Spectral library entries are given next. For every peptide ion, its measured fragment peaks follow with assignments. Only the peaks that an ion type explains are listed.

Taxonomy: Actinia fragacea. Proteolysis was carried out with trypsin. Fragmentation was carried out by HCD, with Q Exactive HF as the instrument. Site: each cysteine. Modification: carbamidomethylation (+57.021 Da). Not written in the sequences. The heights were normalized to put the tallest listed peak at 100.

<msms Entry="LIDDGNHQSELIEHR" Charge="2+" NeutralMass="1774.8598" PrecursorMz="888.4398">
<mz>110.072 175.119 199.181 312.178 441.220 554.306 574.795 651.813 660.326 667.388 717.839 737.357 765.354 775.354 796.434 866.440 879.431 879.926 883.463 893.412 994.499 1011.521 1109.487 1148.578 1222.572 1319.643 1335.654 1464.694 1549.689</mz>
<height>23 79 33 100 55 21 36 23 57 36 48 19 30 55 18 18 32 92 92 29 16 85 17 47 23 16 17 24 22</height>
<ann>"immonium H" "y1" "a2" "y2" "y3" "y4" "y9++" "y11-NH3++" "y11++" "y5" "y12++" "a7" "b7" "y13++" "y6" "y7-NH3" "precursor-H2O++" "precursor-NH3++" "y7" "b8" "y8-NH3" "y8" "b10" "y9" "b11" "y11" "b12" "b13" "y13"</ann>
</msms>
Conf.: 0.99

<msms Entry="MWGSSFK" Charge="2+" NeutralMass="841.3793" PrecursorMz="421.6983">
<mz>104.053 120.081 129.103 130.087 147.113 159.092 290.132 294.182 347.664 381.214 468.246 507.257 525.267 711.346</mz>
<height>94 79 40 19 37 33 71 25 11 15 12 9 100 67</height>
<ann>"immonium M" "immonium F" "y1-H2O" "y1-NH3" "y1" "immonium W" "a2" "y2" "y6-NH3++" "y3" "y4" "y5-H2O" "y5" "y6"</ann>
</msms>
Conf.: 0.99

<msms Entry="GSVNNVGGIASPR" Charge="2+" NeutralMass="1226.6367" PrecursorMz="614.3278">
<mz>175.119 214.119 226.119 255.146 272.172 430.241 600.346 657.368 756.436 870.479 984.523</mz>
<height>18 32 16 9 14 14 10 100 21 15 16</height>
<ann>"y1" "int. VGG" "b3-H2O" "y2-NH3" "y2" "y4" "y6" "y7" "y8" "y9" "y10"</ann>
</msms>
Conf.: 0.99